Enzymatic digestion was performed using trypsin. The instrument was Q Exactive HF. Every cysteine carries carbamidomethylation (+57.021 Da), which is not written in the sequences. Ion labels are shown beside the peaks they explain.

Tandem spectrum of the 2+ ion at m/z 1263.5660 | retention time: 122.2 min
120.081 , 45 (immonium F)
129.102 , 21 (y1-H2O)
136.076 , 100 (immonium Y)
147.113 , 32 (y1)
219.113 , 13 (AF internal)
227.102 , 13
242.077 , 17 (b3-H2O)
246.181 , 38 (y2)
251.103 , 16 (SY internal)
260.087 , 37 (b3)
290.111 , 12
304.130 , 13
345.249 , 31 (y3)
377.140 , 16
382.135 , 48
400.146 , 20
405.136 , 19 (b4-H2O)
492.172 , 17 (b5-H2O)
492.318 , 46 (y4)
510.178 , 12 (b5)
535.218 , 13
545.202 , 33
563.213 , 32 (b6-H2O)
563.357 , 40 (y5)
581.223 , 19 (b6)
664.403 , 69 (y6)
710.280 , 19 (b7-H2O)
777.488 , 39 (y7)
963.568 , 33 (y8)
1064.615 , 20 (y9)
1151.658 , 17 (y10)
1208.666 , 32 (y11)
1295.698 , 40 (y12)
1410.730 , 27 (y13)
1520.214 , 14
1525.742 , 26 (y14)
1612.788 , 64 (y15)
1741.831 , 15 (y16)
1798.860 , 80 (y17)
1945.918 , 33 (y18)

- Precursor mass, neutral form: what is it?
  A neutral mass of 2525.117 Da follows from (m/z − 1.00728) × 2.

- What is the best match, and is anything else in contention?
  {"DGSYSAFGESDDSGSTWLTAFVVK": "confident"}

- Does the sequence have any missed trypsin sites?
  No missed sites.

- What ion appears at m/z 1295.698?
  The peak at m/z 1295.698 is the ion y12, which here means the last 12 residues (SGSTWLTAFVVK), charge 1+.

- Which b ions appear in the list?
  b3, b5 and b6.